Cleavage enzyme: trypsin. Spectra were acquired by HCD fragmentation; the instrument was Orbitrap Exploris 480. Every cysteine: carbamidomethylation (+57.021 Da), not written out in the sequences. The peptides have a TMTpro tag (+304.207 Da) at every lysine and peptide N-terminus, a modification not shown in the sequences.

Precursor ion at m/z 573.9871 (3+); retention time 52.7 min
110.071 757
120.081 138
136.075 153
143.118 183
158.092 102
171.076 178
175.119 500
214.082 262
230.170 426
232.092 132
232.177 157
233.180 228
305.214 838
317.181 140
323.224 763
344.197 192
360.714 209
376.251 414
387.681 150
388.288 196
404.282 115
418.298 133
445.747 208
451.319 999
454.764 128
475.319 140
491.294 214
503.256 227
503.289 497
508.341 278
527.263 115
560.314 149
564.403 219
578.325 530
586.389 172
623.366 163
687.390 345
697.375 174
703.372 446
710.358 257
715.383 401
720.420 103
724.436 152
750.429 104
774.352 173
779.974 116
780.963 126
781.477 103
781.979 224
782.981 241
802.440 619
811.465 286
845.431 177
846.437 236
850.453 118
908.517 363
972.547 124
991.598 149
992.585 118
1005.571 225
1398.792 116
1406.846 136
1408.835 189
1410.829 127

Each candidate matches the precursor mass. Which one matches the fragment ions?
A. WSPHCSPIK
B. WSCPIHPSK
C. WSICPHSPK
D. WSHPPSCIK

Choose D, WSHPPSCIK. Matched b and y fragment ions: 6 for A, 3 for B, 3 for C and 11 for D.

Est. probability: 0.99
Fragment matches:
451.32,y(1)
564.40,y(2)
724.44,y(3)
811.47,y(4)
908.52,y(5)
454.76,y(5)^2
1005.57,y(6)
503.29,y(6)^2
491.29,b(1)
578.33,b(2)
715.38,b(3)
560.31,b(2)-H2O
697.38,b(3)-H2O
687.39,a(3)
110.07,immonium H
305.21,intact tag